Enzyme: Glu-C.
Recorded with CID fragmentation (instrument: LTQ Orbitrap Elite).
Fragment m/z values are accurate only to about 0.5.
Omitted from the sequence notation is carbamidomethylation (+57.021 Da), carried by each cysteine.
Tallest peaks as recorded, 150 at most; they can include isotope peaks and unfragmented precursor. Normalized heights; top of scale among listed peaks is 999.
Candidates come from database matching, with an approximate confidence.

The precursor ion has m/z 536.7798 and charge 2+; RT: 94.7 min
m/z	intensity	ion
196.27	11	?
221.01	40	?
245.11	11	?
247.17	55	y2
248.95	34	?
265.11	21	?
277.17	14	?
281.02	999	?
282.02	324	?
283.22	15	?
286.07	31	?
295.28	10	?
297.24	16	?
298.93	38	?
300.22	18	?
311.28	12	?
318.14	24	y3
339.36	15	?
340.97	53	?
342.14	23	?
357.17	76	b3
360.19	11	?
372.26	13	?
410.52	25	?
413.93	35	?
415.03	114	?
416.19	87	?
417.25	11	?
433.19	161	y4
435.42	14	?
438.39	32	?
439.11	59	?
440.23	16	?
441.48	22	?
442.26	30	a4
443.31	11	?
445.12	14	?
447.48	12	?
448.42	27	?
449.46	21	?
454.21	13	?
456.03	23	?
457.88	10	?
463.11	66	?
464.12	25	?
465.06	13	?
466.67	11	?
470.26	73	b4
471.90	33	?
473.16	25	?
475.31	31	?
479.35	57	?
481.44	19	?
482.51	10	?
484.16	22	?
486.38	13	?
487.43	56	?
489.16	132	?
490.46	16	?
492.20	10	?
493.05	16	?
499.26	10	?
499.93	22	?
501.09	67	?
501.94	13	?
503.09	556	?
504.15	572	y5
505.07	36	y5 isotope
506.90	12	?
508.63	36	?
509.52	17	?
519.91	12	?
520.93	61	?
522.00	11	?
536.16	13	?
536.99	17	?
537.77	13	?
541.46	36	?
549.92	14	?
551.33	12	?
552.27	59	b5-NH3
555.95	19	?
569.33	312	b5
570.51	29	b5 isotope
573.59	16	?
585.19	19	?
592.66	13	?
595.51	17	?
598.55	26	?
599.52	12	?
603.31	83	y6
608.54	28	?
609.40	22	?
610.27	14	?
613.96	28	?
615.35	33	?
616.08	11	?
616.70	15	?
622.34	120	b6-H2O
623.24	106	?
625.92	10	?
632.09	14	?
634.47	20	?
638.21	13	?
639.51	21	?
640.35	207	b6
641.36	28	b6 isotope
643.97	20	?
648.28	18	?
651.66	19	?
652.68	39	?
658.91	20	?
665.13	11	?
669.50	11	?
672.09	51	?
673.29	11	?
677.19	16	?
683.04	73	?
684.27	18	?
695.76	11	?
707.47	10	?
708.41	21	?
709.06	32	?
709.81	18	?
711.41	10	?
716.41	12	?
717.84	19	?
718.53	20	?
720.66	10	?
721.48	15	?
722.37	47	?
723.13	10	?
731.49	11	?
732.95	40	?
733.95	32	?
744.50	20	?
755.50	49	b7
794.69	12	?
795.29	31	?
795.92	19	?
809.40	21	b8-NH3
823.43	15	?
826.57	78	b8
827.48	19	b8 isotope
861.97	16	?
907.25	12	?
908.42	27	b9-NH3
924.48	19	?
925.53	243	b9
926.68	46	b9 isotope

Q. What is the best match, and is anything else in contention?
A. LENLVADAVE
Confidence: 0.99
Other contenders: none close

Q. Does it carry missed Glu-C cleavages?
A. 1 found, after E2.

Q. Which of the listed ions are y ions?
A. y2, y3, y4, y5 and y6.

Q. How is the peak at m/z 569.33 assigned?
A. The signal at m/z 569.33 corresponds to b5, namely the first 5 residues (LENLV), charge 1+.

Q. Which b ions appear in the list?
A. b3, b4, b5, b6, b7, b8 and b9.